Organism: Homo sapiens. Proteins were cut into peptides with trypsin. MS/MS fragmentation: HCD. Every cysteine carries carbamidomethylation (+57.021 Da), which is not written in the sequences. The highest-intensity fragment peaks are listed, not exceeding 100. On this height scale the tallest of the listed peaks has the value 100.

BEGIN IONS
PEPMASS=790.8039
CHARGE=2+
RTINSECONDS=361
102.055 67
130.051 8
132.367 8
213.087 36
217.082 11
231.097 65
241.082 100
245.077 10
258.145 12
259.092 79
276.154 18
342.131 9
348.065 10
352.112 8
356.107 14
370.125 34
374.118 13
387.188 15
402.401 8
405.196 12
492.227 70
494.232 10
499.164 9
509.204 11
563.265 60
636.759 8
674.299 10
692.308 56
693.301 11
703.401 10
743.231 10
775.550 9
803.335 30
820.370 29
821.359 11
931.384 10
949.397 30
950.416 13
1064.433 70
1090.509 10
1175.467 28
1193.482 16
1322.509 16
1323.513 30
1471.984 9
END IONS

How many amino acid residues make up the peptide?
13 residues long.

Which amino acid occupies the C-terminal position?
K, that is, lysine.

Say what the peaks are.
a1: 102.055
int(SE): 217.082
a2: 231.097
b2-H2O: 241.082
int(ED): 245.077
y2-H2O: 258.145
b2: 259.092
y2: 276.154
int(EED-H2O): 356.107
b3-H2O: 370.125
int(EED): 374.118
y3-H2O: 387.188
y3: 405.196
y4: 492.227
b4-H2O: 499.164
y5: 563.265
y6-H2O: 674.299
y6: 692.308
b6-H2O: 743.231
y7-NH3: 803.335
y7: 820.370
y8: 949.397
y9: 1064.433
y10-H2O: 1175.467
y10: 1193.482
y11: 1322.509

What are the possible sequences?
EEEEDEQEASEEK, 0.90

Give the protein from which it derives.
Protein Z-dependent protease inhibitor (SERPINA10, Q9UK55), residues 47 to 59.

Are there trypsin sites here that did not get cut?
Missed cleavages: none.